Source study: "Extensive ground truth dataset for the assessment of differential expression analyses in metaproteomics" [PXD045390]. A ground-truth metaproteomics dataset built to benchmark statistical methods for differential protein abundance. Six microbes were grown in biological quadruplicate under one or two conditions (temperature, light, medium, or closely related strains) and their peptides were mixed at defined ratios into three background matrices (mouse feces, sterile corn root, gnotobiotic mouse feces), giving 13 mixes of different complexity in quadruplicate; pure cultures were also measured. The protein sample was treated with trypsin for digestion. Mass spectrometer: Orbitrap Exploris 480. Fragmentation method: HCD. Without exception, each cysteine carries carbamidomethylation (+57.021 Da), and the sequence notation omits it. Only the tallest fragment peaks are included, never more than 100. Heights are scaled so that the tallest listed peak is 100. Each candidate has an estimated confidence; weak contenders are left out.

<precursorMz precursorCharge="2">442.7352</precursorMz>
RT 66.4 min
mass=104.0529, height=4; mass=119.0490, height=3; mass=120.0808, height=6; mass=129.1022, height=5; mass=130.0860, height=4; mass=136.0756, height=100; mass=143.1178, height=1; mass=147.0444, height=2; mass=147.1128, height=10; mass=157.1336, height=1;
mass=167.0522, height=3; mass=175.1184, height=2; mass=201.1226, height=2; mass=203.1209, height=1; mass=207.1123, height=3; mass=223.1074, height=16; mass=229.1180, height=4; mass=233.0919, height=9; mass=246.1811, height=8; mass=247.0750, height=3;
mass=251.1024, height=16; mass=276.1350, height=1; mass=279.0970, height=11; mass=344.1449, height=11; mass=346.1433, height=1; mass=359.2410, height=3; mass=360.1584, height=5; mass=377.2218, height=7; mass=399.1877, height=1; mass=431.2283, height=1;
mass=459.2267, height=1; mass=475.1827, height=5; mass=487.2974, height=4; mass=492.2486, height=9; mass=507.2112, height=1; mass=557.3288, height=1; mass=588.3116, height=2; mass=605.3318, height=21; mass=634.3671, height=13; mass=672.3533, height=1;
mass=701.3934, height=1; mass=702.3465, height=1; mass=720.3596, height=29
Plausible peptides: {"SYFQLAR": "confident"}
Chemical formula: C41H61N11O11 | Precursor error: +0.7 ppm | Intensity explained: 51% | Cleavages seen: 4 of 6 | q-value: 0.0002 | Precursor neutral mass: 883.456 Da | Order not fixed by the main ion series: S1-Y2, L5-A6
Fragment assignments: 175.12 (y1 +R), 359.24 (y3 +LA), 487.30 (y4 +Q), 634.37 (y5 +F), 251.10 (b2 +SY), 233.09 (b2-H2O), 223.11 (a2), 276.14 (int FQ), 120.08 (F immonium), 136.08 (Y immonium)
Likely interfering peptide: YDIDMVK (2+, m/z 442.21): 147.11 (y1), 246.18 (y2), 279.10 (b2), 377.22 (y3), 492.25 (y4), 507.21 (b4), 605.33 (y5), 720.36 (y6)